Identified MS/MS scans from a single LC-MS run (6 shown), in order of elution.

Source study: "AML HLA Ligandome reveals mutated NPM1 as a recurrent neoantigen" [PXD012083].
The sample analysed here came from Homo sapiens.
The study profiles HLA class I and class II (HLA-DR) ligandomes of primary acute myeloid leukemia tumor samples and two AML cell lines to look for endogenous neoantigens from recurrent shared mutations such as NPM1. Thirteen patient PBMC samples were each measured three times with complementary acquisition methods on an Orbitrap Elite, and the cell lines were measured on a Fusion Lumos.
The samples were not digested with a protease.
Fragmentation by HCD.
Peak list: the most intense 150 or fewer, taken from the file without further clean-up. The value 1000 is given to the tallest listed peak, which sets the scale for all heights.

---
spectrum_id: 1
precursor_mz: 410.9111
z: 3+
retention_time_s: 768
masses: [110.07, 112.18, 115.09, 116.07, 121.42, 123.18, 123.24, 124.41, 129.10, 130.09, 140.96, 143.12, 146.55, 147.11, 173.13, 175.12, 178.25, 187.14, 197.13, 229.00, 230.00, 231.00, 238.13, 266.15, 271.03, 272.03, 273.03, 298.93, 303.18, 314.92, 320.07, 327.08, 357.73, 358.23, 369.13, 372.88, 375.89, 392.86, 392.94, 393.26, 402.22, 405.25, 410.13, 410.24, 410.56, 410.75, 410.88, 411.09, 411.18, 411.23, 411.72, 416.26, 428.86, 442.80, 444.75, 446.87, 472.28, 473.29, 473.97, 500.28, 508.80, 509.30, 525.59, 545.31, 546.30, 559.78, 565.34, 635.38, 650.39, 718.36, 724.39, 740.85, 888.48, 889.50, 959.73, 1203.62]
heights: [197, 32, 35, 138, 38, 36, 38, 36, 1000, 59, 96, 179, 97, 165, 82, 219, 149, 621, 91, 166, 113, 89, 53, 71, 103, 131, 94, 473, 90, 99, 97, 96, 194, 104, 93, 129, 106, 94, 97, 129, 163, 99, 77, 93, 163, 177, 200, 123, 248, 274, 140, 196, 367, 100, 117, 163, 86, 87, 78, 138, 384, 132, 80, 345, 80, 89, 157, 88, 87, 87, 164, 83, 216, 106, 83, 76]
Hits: {"TLKNTKEIQR": 0.99}
Elemental formula: C52H95N17O17
Theoretical neutral mass: 1229.7092 Da
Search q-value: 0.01
Order taken from the database: N4-K6
Ion assignments: [(175.12, "y1"), (187.14, "a2"), (197.13, "b2-H2O"), (303.18, "y2"), (416.26, "y3"), (444.75, "y7²⁺"), (500.28, "y8-NH3²⁺"), (508.80, "y8²⁺"), (509.30, "y8²⁺ 13C"), (545.31, "y4"), (546.30, "y4 13C"), (565.34, "y9²⁺"), (888.48, "y7")]

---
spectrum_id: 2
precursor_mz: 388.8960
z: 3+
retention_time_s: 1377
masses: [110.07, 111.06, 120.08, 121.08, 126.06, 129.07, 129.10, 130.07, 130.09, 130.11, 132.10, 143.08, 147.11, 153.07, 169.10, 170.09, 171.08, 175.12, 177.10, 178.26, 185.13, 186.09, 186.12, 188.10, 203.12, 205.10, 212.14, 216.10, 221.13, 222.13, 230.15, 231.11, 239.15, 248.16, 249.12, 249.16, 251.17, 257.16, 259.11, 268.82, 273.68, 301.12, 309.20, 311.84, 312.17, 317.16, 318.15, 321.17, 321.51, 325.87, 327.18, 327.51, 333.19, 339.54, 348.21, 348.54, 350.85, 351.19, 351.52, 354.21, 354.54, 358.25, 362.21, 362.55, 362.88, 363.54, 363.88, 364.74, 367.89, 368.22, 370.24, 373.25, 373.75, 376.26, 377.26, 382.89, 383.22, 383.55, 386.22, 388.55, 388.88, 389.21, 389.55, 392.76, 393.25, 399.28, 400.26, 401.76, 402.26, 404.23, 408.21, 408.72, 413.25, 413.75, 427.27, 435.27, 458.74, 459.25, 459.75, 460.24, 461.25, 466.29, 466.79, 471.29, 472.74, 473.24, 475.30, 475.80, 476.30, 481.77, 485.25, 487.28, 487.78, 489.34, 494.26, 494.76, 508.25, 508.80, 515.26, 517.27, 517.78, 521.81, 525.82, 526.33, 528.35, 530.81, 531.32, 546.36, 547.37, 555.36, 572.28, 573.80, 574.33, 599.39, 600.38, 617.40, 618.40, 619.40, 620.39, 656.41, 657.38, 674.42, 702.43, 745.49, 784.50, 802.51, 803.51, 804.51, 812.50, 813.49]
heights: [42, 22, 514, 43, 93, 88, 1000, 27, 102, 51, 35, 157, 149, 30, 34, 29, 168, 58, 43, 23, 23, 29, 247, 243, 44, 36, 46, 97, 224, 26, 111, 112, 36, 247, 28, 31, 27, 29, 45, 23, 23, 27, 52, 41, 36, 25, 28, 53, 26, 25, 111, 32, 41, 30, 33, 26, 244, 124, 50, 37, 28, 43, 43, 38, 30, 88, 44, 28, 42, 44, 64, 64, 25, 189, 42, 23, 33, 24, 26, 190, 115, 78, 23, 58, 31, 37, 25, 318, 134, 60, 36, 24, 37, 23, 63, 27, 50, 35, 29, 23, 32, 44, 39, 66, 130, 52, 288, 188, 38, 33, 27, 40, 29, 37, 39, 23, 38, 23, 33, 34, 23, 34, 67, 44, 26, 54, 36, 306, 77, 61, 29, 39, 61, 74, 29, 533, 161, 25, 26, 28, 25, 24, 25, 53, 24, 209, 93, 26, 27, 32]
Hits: {"NTFGKAGIKTK": 0.99}
Elemental formula: C52H89N15O15
Theoretical neutral mass: 1163.6663 Da
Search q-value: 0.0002
Order taken from the database: none
Ion assignments: [(120.08, "immonium F"), (121.08, "immonium F 13C"), (129.07, "internal AG"), (129.10, "y1-H2O"), (130.09, "y1-NH3"), (130.11, "y1-H2O 13C"), (147.11, "y1"), (177.10, "internal FG-CO"), (186.12, "internal GK"), (188.10, "a2"), (205.10, "internal FG"), (216.10, "b2"), (221.13, "internal TF-CO"), (222.13, "internal TF-CO 13C"), (230.15, "y2-H2O"), (231.11, "internal TF-H2O"), (248.16, "y2"), (249.12, "internal TF"), (249.16, "y2 13C"), (257.16, "internal GKA"), (273.68, "y5²⁺"), (309.20, "y6²⁺"), (333.19, "internal FGK"), (358.25, "y3-H2O"), (364.74, "y7-NH3²⁺"), (370.24, "internal KAGI"), (373.25, "y7²⁺"), (373.75, "y7²⁺ 13C"), (376.26, "y3"), (377.26, "y3 13C"), (382.89, "prec-H2O³⁺"), (383.22, "prec-NH3³⁺"), (392.76, "y8-H2O²⁺"), (393.25, "y8-NH3²⁺"), (400.26, "internal GIKT"), (401.76, "y8²⁺"), (402.26, "y8²⁺ 13C"), (404.23, "internal FGKA"), (466.29, "y9-H2O²⁺"), (466.79, "y9-H2O²⁺ 13C"), (475.30, "y9²⁺"), (475.80, "y9²⁺ 13C"), (476.30, "y9²⁺ 13C2"), (489.34, "y4"), (525.82, "y10²⁺"), (526.33, "y10²⁺ 13C"), (528.35, "y5-H2O"), (546.36, "y5"), (547.37, "y5 13C"), (599.39, "y6-H2O"), (617.40, "y6"), (618.40, "y6 13C"), (619.40, "y6 13C2"), (745.49, "y7"), (784.50, "y8-H2O"), (802.51, "y8"), (803.51, "y8 13C")]

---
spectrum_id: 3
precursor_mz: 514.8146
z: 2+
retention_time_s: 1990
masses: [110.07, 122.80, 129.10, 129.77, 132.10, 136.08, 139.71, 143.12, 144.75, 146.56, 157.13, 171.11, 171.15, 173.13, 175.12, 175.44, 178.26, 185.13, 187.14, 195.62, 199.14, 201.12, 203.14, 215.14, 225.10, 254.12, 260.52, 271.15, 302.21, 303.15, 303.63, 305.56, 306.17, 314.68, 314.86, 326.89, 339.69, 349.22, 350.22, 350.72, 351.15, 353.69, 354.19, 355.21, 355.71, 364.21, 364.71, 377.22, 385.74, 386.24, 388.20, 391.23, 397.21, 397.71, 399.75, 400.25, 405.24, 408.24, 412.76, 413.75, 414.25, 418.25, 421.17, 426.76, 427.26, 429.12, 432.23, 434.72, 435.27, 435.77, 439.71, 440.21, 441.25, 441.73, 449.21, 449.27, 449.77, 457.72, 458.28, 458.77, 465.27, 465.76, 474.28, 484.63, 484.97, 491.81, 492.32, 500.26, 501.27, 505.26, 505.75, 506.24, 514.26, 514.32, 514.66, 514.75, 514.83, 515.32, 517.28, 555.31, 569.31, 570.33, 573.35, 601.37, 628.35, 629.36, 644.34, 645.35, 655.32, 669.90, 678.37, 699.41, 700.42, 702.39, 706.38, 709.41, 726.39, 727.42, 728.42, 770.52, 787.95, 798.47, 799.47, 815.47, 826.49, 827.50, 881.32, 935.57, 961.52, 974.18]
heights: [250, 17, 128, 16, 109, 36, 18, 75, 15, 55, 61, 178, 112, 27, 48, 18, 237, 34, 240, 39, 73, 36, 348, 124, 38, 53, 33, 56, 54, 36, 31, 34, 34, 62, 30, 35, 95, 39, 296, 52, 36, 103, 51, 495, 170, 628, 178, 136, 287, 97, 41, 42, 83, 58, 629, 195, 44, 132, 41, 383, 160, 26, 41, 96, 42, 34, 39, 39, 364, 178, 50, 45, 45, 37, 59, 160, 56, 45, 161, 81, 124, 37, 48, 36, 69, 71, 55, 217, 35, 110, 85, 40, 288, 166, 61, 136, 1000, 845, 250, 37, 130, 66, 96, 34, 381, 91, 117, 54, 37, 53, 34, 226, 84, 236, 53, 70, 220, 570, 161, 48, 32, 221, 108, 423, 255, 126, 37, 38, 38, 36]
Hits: {"NRTQKVVAI": 0.98}
Elemental formula: C44H81N15O13
Theoretical neutral mass: 1027.6138 Da
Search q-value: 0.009
Order taken from the database: N1-R2, T3-Q4
Ion assignments: [(132.10, "y1"), (185.13, "y2-H2O"), (203.14, "y2"), (254.12, "b2-NH3"), (271.15, "b2"), (302.21, "y3"), (306.17, "b5-NH3²⁺"), (314.68, "b5²⁺"), (355.21, "b6-H2O²⁺"), (355.71, "b6-H2O²⁺ 13C"), (364.21, "b6²⁺"), (364.71, "b6²⁺ 13C"), (405.24, "b7-NH3²⁺"), (413.75, "b7²⁺"), (414.25, "b7²⁺ 13C"), (449.27, "b8²⁺"), (449.77, "b8²⁺ 13C"), (500.26, "b4"), (628.35, "b5"), (629.36, "b5 13C"), (709.41, "b6-H2O"), (727.42, "b6"), (728.42, "b6 13C"), (826.49, "b7"), (827.50, "b7 13C")]

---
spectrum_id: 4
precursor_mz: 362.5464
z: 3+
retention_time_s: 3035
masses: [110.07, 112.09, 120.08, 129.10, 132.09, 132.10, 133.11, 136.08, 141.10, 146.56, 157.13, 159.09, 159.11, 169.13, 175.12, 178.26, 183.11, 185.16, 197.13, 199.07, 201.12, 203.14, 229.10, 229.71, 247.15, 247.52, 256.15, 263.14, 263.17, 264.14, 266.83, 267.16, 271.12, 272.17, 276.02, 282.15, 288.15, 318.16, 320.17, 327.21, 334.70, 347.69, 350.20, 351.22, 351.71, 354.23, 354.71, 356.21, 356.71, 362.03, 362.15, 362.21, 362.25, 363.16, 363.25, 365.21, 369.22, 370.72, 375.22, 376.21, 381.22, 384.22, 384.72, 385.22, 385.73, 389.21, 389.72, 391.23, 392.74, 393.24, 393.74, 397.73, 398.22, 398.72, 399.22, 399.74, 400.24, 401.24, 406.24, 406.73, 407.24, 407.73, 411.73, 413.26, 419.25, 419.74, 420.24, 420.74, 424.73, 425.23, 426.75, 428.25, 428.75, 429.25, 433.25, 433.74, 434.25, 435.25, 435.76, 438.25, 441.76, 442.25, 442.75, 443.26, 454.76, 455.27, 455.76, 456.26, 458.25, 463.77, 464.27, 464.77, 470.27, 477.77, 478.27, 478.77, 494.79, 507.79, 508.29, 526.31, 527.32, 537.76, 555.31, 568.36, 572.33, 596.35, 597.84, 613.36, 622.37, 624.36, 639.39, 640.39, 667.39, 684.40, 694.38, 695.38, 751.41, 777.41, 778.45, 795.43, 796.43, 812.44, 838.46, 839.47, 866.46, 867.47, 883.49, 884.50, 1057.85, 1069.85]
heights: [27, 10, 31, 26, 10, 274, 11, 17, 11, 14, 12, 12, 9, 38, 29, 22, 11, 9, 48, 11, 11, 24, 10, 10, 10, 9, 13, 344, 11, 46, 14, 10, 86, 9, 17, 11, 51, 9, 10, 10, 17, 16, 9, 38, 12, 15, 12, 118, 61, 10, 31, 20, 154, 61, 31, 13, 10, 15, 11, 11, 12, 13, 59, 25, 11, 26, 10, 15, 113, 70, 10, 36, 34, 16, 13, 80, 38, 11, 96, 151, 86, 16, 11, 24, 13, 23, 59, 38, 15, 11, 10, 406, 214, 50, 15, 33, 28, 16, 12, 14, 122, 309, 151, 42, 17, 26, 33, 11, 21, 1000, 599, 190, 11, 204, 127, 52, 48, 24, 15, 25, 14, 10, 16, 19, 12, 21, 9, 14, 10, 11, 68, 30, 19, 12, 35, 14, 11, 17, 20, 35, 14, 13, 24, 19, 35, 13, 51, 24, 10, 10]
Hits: {"MRLGPRTAAL": 0.99}
Elemental formula: C46H84N16O12S
Theoretical neutral mass: 1084.6175 Da
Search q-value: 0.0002
Order taken from the database: M1-R2
Ion assignments: [(112.09, "immonium R-NH3"), (132.10, "y1"), (133.11, "y1 13C"), (201.12, "b3²⁺"), (203.14, "y2"), (271.12, "b2-NH3"), (288.15, "b2"), (327.21, "internal RLG"), (347.69, "b6-NH3²⁺"), (356.21, "b6²⁺"), (356.71, "b6²⁺ 13C"), (375.22, "y4"), (391.23, "y8-NH3²⁺"), (397.73, "b7-H2O²⁺"), (398.22, "b7-NH3²⁺"), (398.72, "b7-NH3²⁺ 13C"), (399.74, "y8²⁺"), (400.24, "y8²⁺ 13C"), (401.24, "b3"), (406.73, "b7²⁺"), (407.24, "b7²⁺ 13C"), (433.25, "b8-H2O²⁺"), (433.74, "b8-NH3²⁺"), (442.25, "b8²⁺"), (442.75, "b8²⁺ 13C"), (443.26, "b8²⁺ 13C2"), (458.25, "b4"), (477.77, "b9²⁺"), (478.27, "b9²⁺ 13C"), (478.77, "b9²⁺ 13C2"), (527.32, "a5"), (555.31, "b5"), (667.39, "y7-H2O"), (694.38, "b6-NH3"), (695.38, "b6-NH3 13C"), (795.43, "b7-NH3"), (796.43, "b7-NH3 13C"), (812.44, "b7"), (866.46, "b8-NH3"), (867.47, "b8-NH3 13C"), (883.49, "b8"), (884.50, "b8 13C")]

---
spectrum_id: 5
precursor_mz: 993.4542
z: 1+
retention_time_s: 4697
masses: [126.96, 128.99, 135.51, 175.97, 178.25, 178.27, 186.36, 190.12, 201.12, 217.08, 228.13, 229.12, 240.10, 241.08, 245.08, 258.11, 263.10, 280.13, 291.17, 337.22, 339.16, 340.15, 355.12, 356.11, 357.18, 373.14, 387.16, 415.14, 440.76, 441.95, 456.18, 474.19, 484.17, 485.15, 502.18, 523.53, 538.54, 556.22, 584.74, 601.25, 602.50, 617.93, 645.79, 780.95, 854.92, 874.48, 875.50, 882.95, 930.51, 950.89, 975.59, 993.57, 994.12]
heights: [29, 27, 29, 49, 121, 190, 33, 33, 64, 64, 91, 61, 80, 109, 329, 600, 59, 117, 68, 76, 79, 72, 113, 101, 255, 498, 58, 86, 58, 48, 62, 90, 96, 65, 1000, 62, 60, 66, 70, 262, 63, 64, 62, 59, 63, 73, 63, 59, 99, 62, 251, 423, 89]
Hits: {"DEQEVINF": 0.98}
Elemental formula: C43H64N10O17
Theoretical neutral mass: 992.4451 Da
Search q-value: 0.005
Order taken from the database: D1-E2, N7-F8
Ion assignments: [(217.08, "a2"), (245.08, "b2"), (280.13, "y2"), (339.16, "internal QEV-H2O"), (357.18, "internal QEV"), (373.14, "b3"), (474.19, "a4"), (484.17, "b4-H2O"), (485.15, "b4-NH3"), (502.18, "b4"), (601.25, "b5")]

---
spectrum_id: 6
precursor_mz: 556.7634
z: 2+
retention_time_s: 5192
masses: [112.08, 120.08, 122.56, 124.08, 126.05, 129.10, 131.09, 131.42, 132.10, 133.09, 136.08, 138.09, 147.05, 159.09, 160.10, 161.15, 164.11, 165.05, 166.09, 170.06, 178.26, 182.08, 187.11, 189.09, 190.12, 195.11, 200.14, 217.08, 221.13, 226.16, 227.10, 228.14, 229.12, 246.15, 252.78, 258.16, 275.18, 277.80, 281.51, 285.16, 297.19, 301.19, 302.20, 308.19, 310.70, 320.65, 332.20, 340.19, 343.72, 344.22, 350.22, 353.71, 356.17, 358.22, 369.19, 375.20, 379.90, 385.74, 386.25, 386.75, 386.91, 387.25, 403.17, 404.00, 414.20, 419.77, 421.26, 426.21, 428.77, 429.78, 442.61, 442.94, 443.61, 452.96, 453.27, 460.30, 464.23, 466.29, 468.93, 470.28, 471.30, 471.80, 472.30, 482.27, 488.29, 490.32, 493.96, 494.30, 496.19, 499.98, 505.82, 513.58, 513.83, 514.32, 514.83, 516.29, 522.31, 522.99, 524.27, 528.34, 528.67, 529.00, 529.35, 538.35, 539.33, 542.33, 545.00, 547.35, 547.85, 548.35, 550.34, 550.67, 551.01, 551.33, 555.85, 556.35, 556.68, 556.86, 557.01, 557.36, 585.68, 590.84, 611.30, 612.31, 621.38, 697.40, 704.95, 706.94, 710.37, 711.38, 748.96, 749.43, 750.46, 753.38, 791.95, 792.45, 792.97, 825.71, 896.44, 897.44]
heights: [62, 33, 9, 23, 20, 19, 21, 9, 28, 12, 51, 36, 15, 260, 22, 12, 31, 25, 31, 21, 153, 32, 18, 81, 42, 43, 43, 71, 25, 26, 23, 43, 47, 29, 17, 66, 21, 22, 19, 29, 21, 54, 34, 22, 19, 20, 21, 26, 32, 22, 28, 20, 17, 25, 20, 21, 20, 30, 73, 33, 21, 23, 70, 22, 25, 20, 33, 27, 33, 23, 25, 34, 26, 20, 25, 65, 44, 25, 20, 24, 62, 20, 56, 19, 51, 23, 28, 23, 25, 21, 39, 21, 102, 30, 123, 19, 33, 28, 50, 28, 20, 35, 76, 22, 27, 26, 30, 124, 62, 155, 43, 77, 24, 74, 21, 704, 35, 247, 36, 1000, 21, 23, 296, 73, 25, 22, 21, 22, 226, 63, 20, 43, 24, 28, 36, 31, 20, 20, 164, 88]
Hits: {"SEWVSCVRF": 0.99}
Elemental formula: C50H73N13O14S
Theoretical neutral mass: 1111.5121 Da
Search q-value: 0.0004
Order taken from the database: S1-E2, V7-R8
Ion assignments: [(120.08, "immonium F"), (159.09, "immonium W"), (160.10, "immonium W 13C"), (166.09, "y1"), (189.09, "a2"), (217.08, "b2"), (403.17, "b3"), (421.26, "y3"), (524.27, "y4"), (611.30, "y5"), (710.37, "y6"), (896.44, "y7"), (897.44, "y7 13C")]